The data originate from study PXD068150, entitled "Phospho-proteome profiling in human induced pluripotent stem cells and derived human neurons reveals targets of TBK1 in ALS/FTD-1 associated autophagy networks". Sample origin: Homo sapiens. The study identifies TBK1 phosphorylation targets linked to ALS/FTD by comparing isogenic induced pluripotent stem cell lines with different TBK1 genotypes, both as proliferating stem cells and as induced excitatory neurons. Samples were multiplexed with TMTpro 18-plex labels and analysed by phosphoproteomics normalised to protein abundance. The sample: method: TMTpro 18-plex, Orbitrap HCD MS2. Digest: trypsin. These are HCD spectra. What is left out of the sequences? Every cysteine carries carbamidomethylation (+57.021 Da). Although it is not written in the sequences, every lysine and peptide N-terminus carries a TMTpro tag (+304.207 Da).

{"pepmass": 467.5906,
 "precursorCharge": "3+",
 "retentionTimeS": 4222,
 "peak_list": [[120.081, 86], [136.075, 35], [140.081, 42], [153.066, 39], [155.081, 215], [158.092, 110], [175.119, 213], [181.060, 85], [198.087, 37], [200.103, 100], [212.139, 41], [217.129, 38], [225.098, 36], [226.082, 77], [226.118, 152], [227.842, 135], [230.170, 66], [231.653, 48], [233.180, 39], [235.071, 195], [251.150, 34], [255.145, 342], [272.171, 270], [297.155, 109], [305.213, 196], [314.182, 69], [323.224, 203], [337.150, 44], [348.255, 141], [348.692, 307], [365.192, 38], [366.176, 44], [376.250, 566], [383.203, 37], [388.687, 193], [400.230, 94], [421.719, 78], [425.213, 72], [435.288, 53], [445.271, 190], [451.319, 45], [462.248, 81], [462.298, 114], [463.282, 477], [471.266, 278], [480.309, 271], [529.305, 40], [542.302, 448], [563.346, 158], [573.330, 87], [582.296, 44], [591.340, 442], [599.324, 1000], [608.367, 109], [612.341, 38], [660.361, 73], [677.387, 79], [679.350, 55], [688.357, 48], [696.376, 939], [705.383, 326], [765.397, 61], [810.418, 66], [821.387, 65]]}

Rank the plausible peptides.
1. ASQNPGAAQPR, near certain

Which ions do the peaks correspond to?
155.081 -> int. PG | 158.092 -> y1-NH3 | 175.119 -> y1 | 200.103 -> int. AQ | 226.118 -> int. QP | 255.145 -> y2-NH3 | 272.171 -> y2 | 297.155 -> int. AQP | 305.213 -> tag ion | 348.255 -> a1 | 348.692 -> y7 2+ | 376.250 -> b1 | 383.203 -> y3-NH3 | 400.230 -> y3 | 425.213 -> int. PGAAQ | 435.288 -> a2 | 445.271 -> b2-H2O | 463.282 -> b2 | 471.266 -> y4 | 542.302 -> y5 | 563.346 -> a3 | 573.330 -> b3-H2O | 582.296 -> y6-NH3 | 591.340 -> b3 | 599.324 -> y6 | 677.387 -> a4 | 679.350 -> y7-NH3 | 688.357 -> b4-NH3 | 696.376 -> y7 | 705.383 -> b4 | 810.418 -> y8